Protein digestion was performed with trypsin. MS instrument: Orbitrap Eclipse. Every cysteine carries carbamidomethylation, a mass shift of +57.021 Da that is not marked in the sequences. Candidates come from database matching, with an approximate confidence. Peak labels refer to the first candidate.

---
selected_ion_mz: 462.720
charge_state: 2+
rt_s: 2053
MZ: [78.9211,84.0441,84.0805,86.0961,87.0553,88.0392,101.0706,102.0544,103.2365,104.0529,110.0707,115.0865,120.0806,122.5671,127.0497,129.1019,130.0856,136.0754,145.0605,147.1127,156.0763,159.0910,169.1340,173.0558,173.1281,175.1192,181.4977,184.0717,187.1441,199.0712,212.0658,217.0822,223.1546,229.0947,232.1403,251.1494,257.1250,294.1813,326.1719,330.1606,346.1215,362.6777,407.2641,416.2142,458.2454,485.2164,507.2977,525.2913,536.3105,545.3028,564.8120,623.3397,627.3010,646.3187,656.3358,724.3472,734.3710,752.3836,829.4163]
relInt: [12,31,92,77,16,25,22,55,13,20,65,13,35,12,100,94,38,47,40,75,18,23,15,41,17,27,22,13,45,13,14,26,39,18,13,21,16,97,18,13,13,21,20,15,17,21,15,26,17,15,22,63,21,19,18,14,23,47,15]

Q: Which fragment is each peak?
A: 147.1127 y1 +K; 294.1813 y2 +F; 407.2641 y3 +L; 536.3105 y4 +E; 623.3397 y5 +S; 752.3836 y6 +E; 173.0558 b2 +GD; 129.1019 y1-H2O; 130.0856 y1-NH3; 734.3710 y6-H2O; 145.0605 a2; 84.0441 immonium E-H2O; 84.0805 immonium K-NH3; 86.0961 immonium L/I; 88.0392 immonium D; 102.0544 immonium E; 120.0806 immonium F

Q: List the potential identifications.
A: GDESELFK, probability 99%